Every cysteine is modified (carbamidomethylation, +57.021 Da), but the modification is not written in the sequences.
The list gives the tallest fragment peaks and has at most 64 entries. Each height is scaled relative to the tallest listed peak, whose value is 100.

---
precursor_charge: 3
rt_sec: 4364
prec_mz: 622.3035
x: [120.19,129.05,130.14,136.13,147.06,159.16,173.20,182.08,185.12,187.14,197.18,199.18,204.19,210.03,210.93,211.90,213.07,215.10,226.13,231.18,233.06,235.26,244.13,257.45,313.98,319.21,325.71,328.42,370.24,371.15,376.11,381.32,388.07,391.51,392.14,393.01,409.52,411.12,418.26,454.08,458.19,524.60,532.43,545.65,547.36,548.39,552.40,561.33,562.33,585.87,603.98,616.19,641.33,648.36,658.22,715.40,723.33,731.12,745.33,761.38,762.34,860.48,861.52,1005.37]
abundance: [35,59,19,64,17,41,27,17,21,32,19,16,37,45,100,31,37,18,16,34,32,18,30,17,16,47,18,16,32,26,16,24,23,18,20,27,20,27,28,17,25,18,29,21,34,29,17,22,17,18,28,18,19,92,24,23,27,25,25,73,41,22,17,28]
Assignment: GDGWLTDPYVLTEVDGK 0.99
PTMs: none; Molecular formula: C84H125N19O29; Calculated mass: 1863.8891 Da; Share of listed intensity explained: 39%; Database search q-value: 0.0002; Organism: Homo sapiens; Precursor neutral mass: 1863.889 Da
Peak identities: y1-H2O 129.05, immonium Y 136.13, y1 147.06, immonium W 159.16, b2 173.20, y2-NH3 187.14, y2 204.19, y3 319.21, y7++ 381.32, y4 418.26, y5 547.36, y6 648.36, b13-H2O++ 715.40, b7 745.33, y7 761.38, y7 13C 762.34, y8 860.48, b9 1005.37

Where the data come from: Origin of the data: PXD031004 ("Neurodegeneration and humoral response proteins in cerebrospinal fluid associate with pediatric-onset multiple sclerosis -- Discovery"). The sample was prepared from Homo sapiens. Conditions of this sample: material: cerebrospinal fluid; time: first demyelinating attack. The protease used was trypsin. Instrument for these spectra: Orbitrap Fusion. Fragment tolerance: 0.5 m/z.